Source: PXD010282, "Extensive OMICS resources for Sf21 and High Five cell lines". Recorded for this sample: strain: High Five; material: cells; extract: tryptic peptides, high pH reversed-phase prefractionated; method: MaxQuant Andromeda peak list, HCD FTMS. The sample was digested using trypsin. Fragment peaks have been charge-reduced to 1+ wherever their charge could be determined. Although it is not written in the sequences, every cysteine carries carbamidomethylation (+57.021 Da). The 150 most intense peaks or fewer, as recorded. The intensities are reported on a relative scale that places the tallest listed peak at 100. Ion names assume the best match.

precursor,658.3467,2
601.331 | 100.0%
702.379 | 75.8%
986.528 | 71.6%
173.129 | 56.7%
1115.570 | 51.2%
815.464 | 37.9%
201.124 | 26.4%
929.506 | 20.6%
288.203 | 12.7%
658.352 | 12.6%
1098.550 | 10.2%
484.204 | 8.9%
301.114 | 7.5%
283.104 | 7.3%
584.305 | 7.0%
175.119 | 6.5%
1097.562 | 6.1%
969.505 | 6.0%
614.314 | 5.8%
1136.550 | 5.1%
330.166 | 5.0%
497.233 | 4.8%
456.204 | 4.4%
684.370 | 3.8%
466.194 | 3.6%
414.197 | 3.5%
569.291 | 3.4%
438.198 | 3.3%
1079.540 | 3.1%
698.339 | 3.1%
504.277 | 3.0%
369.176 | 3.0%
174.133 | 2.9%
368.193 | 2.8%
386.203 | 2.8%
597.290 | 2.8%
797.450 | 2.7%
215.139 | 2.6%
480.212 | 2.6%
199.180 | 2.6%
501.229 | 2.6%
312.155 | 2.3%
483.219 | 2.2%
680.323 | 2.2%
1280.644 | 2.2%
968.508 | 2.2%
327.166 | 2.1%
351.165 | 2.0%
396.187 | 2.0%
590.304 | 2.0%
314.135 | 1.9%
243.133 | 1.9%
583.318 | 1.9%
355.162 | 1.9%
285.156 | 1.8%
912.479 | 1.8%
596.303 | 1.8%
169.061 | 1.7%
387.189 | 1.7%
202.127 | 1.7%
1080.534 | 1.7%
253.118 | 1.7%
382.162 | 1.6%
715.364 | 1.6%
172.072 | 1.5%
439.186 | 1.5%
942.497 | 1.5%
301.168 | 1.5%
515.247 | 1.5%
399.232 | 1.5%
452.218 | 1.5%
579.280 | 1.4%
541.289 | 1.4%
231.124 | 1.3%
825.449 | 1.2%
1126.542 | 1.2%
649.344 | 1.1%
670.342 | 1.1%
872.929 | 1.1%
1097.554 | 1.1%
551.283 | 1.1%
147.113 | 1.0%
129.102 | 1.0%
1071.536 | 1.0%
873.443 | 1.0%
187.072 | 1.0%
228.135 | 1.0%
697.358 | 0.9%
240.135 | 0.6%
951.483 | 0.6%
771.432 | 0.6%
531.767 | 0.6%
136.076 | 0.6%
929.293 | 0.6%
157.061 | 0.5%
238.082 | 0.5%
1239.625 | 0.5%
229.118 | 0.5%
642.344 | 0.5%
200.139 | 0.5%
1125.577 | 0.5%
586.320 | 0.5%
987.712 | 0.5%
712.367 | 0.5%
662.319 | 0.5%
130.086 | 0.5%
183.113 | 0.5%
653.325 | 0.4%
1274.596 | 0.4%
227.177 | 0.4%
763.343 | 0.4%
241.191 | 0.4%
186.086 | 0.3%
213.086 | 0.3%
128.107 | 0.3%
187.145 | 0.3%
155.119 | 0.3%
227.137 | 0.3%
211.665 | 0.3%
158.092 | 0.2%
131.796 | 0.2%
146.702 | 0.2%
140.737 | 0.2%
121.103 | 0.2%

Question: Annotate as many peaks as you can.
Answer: 601.33: y5, 702.38: y6, 986.53: y9, 173.13: a2, 1115.57: y10, 815.46: y7, 201.12: b2, 929.51: y8, 288.20: y2, 1098.55: y10-NH3, 484.20: b5-NH3, 301.11: internal EGN, 283.10: internal EGN-H2O, 584.31: y5-NH3, 175.12: y1, 1097.56: y10-H2O, 969.51: y9-NH3, 614.31: b6, 330.17: b3, 684.37: y6-H2O, 414.20: internal LEGN, 698.34: b7-NH3, 504.28: y4, 369.18: b4-H2O, 174.13: a2 isotope, 386.20: internal GNLT, 597.29: b6-NH3, 797.45: y7-H2O, 215.14: internal LT, 501.23: b5, 312.16: b3-H2O, 483.22: b5-H2O, 968.51: y9-H2O, 314.14: internal PSE, 243.13: internal LE, 583.32: y5-H2O, 285.16: internal GNL, 912.48: y8-NH3, 596.30: b6-H2O, 169.06: internal EG-H2O, 387.19: b4, 202.13: b2 isotope, 715.36: b7, 172.07: internal GN, 399.23: y3-H2O, 649.34: p-H2O++, 187.07: internal EG, 228.14: internal NL, 697.36: b7-H2O, 200.14: internal NL-CO, 586.32: a6, 183.11: b2-H2O, 187.15: internal LT-CO, 158.09: y1-NH3

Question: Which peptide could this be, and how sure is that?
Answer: SLEGNLTPSEIR (prob. 99%)

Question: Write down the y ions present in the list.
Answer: y1, y2, y4, y5, y6, y7, y8, y9 and y10.